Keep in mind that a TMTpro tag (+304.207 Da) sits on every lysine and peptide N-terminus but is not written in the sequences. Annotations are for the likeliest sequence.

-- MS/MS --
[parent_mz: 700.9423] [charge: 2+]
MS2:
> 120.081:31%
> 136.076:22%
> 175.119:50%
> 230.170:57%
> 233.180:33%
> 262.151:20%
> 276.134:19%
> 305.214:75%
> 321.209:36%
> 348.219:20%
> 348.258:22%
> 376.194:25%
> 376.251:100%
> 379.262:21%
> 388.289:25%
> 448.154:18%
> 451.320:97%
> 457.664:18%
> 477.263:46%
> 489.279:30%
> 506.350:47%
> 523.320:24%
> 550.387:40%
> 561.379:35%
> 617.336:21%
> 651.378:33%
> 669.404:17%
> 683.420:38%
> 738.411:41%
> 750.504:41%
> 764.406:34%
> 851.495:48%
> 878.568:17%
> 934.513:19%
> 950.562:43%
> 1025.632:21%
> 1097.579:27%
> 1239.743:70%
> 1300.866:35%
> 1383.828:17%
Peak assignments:
451.320 y1+ +K
550.387 y2+ +V
750.504 y4+ +SL
878.568 y5+ +Q
1025.632 y6+ +F
376.251 b1+ +A
523.320 b2+ +F
651.378 b3+ +Q
738.411 b4+ +S
851.495 b5+ +L
950.562 b6+ +V
348.258 a1+
120.081 immonium F
305.214 whole tag
Proposed peptides:
#1 AFQSLVK - very strong, 99%
Modified residues: only the fixed ones
Molecular formula: C53[13C]14H111N11[15N]4O16
Calculated mass: 1399.8684 Da
Error: +1.2 ppm
Matched intensity: 44%
Bond coverage: 6 of 6
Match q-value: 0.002
Order not fixed by the main ion series: none

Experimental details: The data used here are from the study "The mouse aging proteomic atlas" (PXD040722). Source species: Mus musculus. Sample conditions: strain: C57BL/6J; genotype: wild type; mixed in run: ages 6, 15, 24 and 30 months. Enzyme used for proteolysis: trypsin. MS instrument: Orbitrap Fusion Lumos.